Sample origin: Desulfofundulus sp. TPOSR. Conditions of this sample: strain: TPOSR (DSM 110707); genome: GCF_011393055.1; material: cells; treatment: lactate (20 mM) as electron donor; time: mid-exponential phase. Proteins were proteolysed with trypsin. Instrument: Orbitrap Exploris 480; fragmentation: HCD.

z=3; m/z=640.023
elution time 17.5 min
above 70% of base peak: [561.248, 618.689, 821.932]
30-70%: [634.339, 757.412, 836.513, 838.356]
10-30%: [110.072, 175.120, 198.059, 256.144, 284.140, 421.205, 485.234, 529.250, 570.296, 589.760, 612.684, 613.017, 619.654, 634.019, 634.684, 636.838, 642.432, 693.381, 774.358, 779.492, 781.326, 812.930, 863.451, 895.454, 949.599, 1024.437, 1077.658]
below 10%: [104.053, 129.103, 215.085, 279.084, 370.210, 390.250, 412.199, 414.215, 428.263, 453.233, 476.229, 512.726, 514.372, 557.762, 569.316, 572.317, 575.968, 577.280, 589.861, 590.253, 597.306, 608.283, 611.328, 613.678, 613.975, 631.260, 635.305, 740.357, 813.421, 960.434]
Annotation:
175.120 → y1
514.372 → y4
642.432 → y5
779.492 → y6
390.250 → y6^2+
836.513 → y7
949.599 → y8
1077.658 → y9
589.861 → y10^2+
740.357 → b6
421.205 → b7^2+
485.234 → b8^2+
412.199 → b7-18^2+
476.229 → b8-18^2+
618.689 → p-64^3+
634.019 → p-18^3+
104.053 → Imm-M
110.072 → Imm-H
Peptide call: GREIM[Oxidation]HTQLGHQLLLR (firm, 99%)
PTMs: oxidation on M5; Molecular formula: C82H140N28O23S; Calculated monoisotopic mass: 1917.0367 Da; Cleavages seen: 8 of 15; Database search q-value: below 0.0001; Protein: Translation initiation factor IF-3 (infC, A0A1M6F777); Protein positions: 138-153; Measured neutral mass: 1917.047 Da; Order not shown by the fragments: G1-H6